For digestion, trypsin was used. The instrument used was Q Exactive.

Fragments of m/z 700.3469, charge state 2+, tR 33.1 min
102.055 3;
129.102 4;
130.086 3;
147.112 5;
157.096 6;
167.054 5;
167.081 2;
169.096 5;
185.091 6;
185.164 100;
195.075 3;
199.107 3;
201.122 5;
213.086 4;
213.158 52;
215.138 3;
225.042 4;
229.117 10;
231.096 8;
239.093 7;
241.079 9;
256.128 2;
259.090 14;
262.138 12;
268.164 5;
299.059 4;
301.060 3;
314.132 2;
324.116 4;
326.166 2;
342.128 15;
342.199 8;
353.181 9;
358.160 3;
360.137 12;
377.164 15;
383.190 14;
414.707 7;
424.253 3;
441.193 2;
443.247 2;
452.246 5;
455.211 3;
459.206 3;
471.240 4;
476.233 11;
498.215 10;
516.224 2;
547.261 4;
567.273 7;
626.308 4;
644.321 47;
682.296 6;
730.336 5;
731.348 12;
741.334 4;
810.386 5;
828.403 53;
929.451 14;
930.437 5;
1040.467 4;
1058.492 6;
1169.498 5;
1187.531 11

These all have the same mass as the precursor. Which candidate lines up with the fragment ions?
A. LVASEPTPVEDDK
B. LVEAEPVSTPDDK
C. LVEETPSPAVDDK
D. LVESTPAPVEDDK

C
Series b and y, matched ions: 5 for A, 7 for B, 15 for C and 7 for D.

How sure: almost certain, 99%
Fragment matches: {"immonium E": 102.055, "y1-H2O": 129.102, "y1-NH3": 130.086, "y1": 147.112, "internal PS-CO": 157.096, "internal PS-H2O": 167.081, "internal PA": 169.096, "internal PS": 185.091, "a2": 185.164, "internal TP": 199.107, "internal VE-CO": 201.122, "internal ET-H2O": 213.086, "b2": 213.158, "internal VE": 229.117, "internal ET": 231.096, "internal EE-H2O": 241.079, "internal SPA": 256.128, "internal EE": 259.090, "y2": 262.138, "internal PAV": 268.164, "b3": 342.199, "internal PSPA": 353.181, "internal VEE": 358.160, "y3-NH3": 360.137, "y3": 377.164, "internal TPSP": 383.190, "y8 2+": 414.707, "a4": 443.247, "internal PSPAV": 452.246, "y4-NH3": 459.206, "b4": 471.240, "y4": 476.233, "internal PAVDD": 498.215, "y5": 547.261, "internal PSPAVD": 567.273, "y6-H2O": 626.308, "y6": 644.321, "y7": 731.348, "y8-H2O": 810.386, "y8": 828.403, "y9": 929.451, "y10": 1058.492, "y11": 1187.531}